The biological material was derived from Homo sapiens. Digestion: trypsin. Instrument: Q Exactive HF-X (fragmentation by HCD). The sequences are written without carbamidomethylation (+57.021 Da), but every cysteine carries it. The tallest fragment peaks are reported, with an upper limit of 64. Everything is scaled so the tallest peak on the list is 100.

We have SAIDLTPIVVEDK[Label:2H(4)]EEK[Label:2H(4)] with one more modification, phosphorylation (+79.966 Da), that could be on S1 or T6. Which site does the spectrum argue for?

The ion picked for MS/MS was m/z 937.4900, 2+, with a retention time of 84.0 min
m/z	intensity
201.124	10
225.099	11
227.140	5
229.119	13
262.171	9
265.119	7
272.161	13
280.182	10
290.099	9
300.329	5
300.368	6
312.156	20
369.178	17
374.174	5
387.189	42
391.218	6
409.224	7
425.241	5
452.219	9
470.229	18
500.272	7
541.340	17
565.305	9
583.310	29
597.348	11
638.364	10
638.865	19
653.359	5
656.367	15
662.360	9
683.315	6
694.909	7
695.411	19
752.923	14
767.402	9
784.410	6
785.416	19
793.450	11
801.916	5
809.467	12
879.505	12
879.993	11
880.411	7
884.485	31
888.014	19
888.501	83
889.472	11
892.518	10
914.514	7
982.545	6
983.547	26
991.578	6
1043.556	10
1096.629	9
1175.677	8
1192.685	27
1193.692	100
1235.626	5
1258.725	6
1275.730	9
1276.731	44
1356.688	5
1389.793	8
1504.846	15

With the modification on T6 there is a fit to b3 at 272.161, b4 at 387.189 and b5 at 500.272; with it on S1 there is not. The answer is T6, corresponding to SAIDLT[Phospho]PIVVEDK[Label:2H(4)]EEK[Label:2H(4)].

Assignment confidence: almost certain, 99%
Labelled peaks: 280.182 (y2), 409.224 (y3), 541.340 (y4), 656.367 (y5), 785.416 (y6), 884.485 (y7), 983.547 (y8), 1096.629 (y9), 1193.692 (y10), 597.348 (y10²⁺), 801.916 (y13²⁺), 272.161 (b3), 387.189 (b4), 500.272 (b5), 262.171 (y2-H2O), 391.218 (y3-H2O), 638.364 (y5-H2O), 767.402 (y6-H2O), 1175.677 (y10-H2O), 1276.731 (y11-H3PO4), 1356.688 (y11-H2O), 638.865 (y11-H3PO4²⁺), 1389.793 (y12-H3PO4), 695.411 (y12-H3PO4²⁺), 1504.846 (y13-H3PO4), 752.923 (y13-H3PO4²⁺), 809.467 (y14-H3PO4²⁺), 369.178 (b4-H2O), 583.310 (b6-H3PO4), 793.450 (b8-H3PO4), 892.518 (b9-H3PO4), 991.578 (b10-H3PO4), 888.501 (parent-H3PO4²⁺), 201.124 (internal-ID-CO), 229.119 (internal-ID)